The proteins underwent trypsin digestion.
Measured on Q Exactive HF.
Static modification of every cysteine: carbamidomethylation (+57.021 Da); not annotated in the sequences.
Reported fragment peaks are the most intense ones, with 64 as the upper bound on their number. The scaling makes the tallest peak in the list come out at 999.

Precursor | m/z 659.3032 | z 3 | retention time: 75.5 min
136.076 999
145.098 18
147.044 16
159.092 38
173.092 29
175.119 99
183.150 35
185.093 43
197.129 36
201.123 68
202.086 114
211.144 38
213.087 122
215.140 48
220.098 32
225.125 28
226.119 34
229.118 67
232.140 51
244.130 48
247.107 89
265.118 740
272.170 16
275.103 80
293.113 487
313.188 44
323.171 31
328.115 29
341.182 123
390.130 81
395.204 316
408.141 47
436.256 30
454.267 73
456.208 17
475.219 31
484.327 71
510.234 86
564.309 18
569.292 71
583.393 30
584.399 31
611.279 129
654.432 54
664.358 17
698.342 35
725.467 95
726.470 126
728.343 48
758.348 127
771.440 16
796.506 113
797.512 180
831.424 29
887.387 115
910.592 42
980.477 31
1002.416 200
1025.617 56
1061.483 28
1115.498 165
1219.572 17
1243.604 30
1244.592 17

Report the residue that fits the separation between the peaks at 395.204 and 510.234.
The separation is 115.030, consistent with aspartate (D) at residue mass 115.027.

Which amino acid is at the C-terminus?
Arginine, written R.

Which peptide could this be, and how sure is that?
YEIDPDKLDEFTDYGR
Estimated confidence: very high

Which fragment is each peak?
y(1)	175.119
y(2)	232.140
y(3)	395.204
y(4)	510.234
y(5)	611.279
y(6)	758.348
y(7)	887.387
y(8)	1002.416
y(9)	1115.498
y(10)	1243.604
y(12)++	728.343
b(2)	293.113
y(4)-NH3++	247.107
b(2)-H2O	275.103
a(2)	265.118
int(DP-CO)	185.093
int(ID-CO)	201.123
int(DP)	213.087
int(ID)	229.118
int(DK)	244.130
int(DPD)	328.115
int(PDK)	341.182
int(PDKL)	454.267
int(DPDK)	456.208
int(PDKLD)	569.292
Y immonium	136.076
Probable co-eluting peptide: EYDIAAAVPIVR [z=2] - b(3) 408.141, y(4) 484.327, y(5) 583.393, y(6) 654.432, y(7) 725.467, y(8) 796.506